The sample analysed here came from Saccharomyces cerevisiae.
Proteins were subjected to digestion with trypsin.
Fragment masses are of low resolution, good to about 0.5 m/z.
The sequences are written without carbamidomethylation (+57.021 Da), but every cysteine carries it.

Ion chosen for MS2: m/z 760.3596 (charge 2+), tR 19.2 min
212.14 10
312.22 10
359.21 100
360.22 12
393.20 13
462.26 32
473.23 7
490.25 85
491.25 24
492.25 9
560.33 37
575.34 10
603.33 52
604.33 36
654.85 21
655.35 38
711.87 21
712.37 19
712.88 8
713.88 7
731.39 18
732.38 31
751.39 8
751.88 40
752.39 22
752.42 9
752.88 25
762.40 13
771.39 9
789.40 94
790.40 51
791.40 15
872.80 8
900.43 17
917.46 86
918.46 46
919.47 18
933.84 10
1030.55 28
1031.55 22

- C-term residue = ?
  Arginine, symbol R.

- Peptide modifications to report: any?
  The answer is no.

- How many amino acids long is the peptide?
  Residues: 13.

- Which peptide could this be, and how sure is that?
  PNFMIQGGDFTHR [99%]

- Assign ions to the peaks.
  b(3) = 359.21 | y(7) = 789.40 | y(8) = 917.46 | b(4) = 490.25 | b(5) = 603.33 | y(7) 13C = 790.40 | y(8) 13C = 918.46 | y(4) = 560.33 | a(4) = 462.26 | y(6) = 732.38 | y(9) = 1030.55 | b(4) 13C = 491.25 | y(9) 13C = 1031.55 | y(11)++ = 654.85 | y(12)++ = 711.87 | b(6) = 731.39 | y(8)-NH3 = 900.43 | b(3) 13C = 360.22 | b(2) = 212.14 | y(2) = 312.22 | a(5) = 575.34 | b(7)-NH3 or y(7)-H2O = 771.39 | precursor-H2O++ = 751.39 | b(4)-NH3 = 473.23

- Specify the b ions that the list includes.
  b2, b3, b4, b5 and b6.